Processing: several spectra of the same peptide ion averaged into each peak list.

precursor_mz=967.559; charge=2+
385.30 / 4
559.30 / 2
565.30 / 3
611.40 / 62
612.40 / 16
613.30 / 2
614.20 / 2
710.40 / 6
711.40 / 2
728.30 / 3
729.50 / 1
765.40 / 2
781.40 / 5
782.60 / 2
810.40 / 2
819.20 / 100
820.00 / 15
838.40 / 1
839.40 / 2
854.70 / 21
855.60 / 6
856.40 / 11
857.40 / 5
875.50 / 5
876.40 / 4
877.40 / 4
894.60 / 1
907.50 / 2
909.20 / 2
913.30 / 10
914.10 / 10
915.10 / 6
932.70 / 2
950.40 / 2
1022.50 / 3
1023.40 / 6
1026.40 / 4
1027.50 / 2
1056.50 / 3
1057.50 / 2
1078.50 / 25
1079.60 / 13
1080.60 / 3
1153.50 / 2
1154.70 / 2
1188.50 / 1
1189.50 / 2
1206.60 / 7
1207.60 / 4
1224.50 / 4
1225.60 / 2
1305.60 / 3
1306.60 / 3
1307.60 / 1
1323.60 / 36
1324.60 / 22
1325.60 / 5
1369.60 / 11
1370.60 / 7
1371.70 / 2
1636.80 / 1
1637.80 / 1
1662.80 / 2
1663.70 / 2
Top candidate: LLAPGIYQPSLAVPELPR, firm
Mods: none
Elemental formula: C91H148N22O24
Calculated mass: 1933.1037 Da
Explained intensity: 74%
Bond coverage: 10 of 17
What each peak is:
385.30  y3
565.30  b6
611.40  y5
612.40  y5 13C
728.30  b7
781.40  y7
782.60  y7 13C
819.20  y15²⁺
839.40  b8-NH3
854.70  y16²⁺
856.40  b8
857.40  b8 13C
1022.50  b10-H2O
1023.40  b10-NH3
1078.50  y10
1079.60  y10 13C
1153.50  b11
1154.70  b11 13C
1224.50  b12
1225.60  b12 13C
1305.60  b13-H2O
1323.60  b13
1324.60  b13 13C
1369.60  y12
1370.60  y12 13C
1662.80  b16
1663.70  b16 13C

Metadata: Origin (species): Rattus norvegicus. The experiment used CID for fragmentation. Fragment m/z values are accurate only to about 0.5.